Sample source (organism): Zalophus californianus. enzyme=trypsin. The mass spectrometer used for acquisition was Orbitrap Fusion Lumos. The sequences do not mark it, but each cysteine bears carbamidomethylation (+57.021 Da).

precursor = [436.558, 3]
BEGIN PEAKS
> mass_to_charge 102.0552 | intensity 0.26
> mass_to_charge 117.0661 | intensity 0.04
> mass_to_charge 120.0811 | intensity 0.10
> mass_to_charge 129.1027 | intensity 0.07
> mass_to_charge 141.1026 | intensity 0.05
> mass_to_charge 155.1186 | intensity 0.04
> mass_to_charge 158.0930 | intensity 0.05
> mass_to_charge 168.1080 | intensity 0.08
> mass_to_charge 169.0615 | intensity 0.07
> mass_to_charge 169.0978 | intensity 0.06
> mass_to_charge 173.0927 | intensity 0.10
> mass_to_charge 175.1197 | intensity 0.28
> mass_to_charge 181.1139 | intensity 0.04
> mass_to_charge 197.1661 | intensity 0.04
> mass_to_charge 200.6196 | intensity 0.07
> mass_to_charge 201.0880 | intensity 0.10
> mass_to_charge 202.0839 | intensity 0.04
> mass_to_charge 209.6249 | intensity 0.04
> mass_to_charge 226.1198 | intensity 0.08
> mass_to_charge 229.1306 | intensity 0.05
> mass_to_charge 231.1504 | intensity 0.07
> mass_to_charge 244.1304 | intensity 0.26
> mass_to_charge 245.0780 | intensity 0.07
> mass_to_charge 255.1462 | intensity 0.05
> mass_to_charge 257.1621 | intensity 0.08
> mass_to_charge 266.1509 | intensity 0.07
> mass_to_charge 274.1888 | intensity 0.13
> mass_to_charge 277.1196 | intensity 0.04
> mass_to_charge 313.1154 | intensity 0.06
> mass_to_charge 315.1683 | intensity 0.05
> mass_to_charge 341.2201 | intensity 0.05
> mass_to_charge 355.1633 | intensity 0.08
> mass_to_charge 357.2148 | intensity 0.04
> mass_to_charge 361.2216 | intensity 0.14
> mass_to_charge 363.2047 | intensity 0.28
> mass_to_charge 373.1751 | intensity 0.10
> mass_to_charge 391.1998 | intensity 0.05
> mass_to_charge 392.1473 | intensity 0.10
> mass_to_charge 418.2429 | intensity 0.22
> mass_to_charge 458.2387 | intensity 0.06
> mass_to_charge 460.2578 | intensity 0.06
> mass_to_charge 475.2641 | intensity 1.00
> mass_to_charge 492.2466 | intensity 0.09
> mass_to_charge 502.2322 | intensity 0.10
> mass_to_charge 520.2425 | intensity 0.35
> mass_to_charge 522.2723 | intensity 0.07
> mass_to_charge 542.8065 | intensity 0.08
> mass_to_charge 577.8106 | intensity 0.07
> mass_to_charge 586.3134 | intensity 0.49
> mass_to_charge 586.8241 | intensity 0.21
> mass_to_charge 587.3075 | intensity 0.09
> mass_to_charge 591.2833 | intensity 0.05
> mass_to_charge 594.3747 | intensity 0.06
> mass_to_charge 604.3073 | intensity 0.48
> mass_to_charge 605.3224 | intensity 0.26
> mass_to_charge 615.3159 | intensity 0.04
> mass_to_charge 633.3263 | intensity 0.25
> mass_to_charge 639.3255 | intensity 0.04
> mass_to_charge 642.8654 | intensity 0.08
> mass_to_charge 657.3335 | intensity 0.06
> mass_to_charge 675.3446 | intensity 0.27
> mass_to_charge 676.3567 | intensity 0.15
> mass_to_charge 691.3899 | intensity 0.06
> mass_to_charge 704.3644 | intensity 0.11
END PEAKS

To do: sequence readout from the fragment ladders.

Given a precursor m/z of 436.558 and a charge of 3+, the neutral mass equals 1306.652 Da.

y ladder as read from the C-terminus, with water plus a proton (19.018) as the base:
y1 175.1197: +156.1019 = R
y2 274.1888: +99.0691 = V
y3 361.2216: +87.0328 = S
y4 418.2429: +57.0213 = G
y5 475.2641: +57.0212 = G
y6 604.3073: +129.0432 = E
y7 675.3446: +71.0373 = A
Last y ion to whole peptide (MH+): 632.31 = an unassigned stretch

b series, N-terminal end first, starting from the mass of a proton (1.007):
b2 244.1304: +243.1231 = possibly D + K, or R + S
b3 373.1751: +129.0447 = E
b4 520.2425: +147.0674 = F
b5 633.3263: +113.0838 = L/I
b6 704.3644: +71.0381 = A

Together the steps give <243.1231>EFLAEGGSVR, with each open stretch written as its mass. I and L are not distinguished.

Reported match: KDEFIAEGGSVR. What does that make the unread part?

243.1231: KD, 243.122 by calculation
Whole peptide: calculated 1306.652 Da, measured 1306.652.

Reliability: 99%
Explained peaks:
102.06,Imm-E
120.08,Imm-F
158.09,y1-NH3
173.09,internal-AE-CO
175.12,y1
181.11,y3^2+
200.62,y4-H2O^2+
201.09,internal-AE
202.08,internal-GGS
209.62,y4^2+
226.12,b2-H2O
229.13,y5-H2O^2+
244.13,b2
245.08,internal-DE
257.16,y2-NH3
274.19,y2
277.12,internal-EF
355.16,b3-H2O
361.22,y3
373.18,b3
392.15,internal-DEF
418.24,y4
458.24,y5-NH3
475.26,y5
492.25,a4
502.23,b4-H2O
520.24,b4
604.31,y6
615.32,b5-H2O
633.33,b5
657.33,y7-H2O
675.34,y7
704.36,b6